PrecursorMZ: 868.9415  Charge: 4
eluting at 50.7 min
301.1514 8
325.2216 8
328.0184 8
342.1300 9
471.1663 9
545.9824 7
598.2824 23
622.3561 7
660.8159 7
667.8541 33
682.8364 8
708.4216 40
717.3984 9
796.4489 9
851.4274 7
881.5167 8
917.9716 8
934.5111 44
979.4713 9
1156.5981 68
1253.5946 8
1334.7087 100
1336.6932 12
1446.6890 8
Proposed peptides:
* VGPVSTVGVTAPEDEAETTQAVPTTTPEPPNKPR: 60%
Annotation:
301.1514: internal-TQA
342.1300: internal-PED
622.3561: b7-H2O
667.8541: y12²⁺
708.4216: y6
717.3984: y13²⁺
796.4489: b9
917.9716: y17²⁺
934.5111: y8
1334.7087: y12

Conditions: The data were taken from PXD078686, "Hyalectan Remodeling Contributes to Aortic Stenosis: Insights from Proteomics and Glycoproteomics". Derived from Homo sapiens. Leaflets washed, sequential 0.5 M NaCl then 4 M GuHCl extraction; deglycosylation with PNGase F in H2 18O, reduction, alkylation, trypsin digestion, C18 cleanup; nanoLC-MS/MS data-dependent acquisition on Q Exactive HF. Sample details: material: aortic valve leaflet; extract: 4 M guanidine hydrochloride extract (core matrisome), deglycosylated. The digest was prepared with trypsin. Fragmentation by HCD; spectra measured on Q Exactive HF.